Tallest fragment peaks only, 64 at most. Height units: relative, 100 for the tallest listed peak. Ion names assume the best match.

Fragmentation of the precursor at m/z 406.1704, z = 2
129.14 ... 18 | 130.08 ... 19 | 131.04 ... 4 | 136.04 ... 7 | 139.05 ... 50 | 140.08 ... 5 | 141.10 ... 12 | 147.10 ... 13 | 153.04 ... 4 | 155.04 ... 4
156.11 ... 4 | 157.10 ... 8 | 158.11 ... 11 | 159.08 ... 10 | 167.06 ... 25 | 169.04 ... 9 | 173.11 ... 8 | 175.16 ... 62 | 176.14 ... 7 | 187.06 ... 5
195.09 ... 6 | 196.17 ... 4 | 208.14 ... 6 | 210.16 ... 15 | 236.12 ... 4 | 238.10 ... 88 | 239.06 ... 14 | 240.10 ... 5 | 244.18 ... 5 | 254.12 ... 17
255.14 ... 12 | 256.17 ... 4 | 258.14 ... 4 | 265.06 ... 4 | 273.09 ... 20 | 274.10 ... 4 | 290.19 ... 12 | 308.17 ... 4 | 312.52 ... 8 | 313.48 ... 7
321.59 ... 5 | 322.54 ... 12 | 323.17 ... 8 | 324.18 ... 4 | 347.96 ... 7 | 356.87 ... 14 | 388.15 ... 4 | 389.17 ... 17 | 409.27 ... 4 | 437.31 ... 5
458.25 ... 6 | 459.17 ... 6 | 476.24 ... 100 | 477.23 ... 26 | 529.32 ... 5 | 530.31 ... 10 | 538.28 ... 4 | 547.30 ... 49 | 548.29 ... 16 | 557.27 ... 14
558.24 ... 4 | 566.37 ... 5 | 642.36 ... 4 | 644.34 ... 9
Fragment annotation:
175.16 y1
290.19 y2
389.17 y3
476.24 y4
547.30 y5
644.34 y6
265.06 b2
157.10 y1-H2O
158.11 y1-NH3
273.09 y2-NH3
458.25 y4-H2O
529.32 y5-H2O
530.31 y5-NH3
167.06 b2-H3PO4
238.10 b3-H3PO4
308.17 a3
477.23 y4 13C
548.29 y5 13C
Peptide call: S[Phospho]PASVDR - confident, 99%
Source protein: Serine/arginine-rich splicing factor 5 (Srsf5, O35326)
Protein positions: 247-253
Protein's organism: Mus musculus

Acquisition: Organism: Mus musculus. MS instrument: Orbitrap Fusion Lumos. Low-resolution MS/MS; allow 0.5 m/z on fragment masses.